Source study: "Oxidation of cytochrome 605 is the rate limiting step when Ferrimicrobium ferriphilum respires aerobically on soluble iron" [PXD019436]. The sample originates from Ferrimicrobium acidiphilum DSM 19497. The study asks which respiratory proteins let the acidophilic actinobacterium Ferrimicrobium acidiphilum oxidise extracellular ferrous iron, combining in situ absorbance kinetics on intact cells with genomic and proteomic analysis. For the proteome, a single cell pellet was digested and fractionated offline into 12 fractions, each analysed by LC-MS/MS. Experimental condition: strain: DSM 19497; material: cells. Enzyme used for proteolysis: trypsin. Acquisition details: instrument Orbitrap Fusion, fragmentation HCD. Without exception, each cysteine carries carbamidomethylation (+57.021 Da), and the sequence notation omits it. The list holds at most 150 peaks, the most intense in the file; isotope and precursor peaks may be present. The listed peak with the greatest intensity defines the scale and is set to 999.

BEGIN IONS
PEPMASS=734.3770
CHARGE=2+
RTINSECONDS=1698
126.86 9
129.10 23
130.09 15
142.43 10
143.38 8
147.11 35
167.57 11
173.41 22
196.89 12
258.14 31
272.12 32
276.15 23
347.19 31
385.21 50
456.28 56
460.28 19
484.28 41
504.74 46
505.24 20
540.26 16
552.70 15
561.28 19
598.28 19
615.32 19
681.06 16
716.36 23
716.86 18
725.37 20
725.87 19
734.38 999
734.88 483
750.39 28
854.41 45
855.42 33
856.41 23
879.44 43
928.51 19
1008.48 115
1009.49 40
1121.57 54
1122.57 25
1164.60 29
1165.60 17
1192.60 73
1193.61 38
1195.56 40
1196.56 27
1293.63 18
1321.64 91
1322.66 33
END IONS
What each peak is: 129.10 [y(1)-H2O+] | 130.09 [y(1)-NH3+] | 147.11 [y(1)+] | 258.14 [y(2)-H2O+] | 276.15 [y(2)+] | 347.19 [y(3)+] | 460.28 [y(4)+] | 504.74 [b(8)++] | 505.24 [b(8)++ 13C] | 540.26 [b(4)+] | 561.28 [b(9)++] | 725.37 [p-H2O++] | 725.87 [p-H2O++ 13C] | 734.38 [p++] | 734.88 [p++ 13C] | 750.39 [b(6)+] | 879.44 [b(7)+] | 928.51 [y(8)+] | 1008.48 [b(8)+] | 1121.57 [b(9)+] | 1122.57 [b(9)+ 13C] | 1164.60 [a(10)+] | 1165.60 [a(10)+ 13C] | 1192.60 [b(10)+] | 1321.64 [b(11)+]
Best hit: YRGYPIEQ[+0.9840]LAEK
Confidence: high, 99%
Explained intensity: 78% | Protein: Citrate synthase (aarA, A0A0D8FWD8) | Protein's organism: Ferrimicrobium acidiphilum | Precursor neutral mass: 1466.739 Da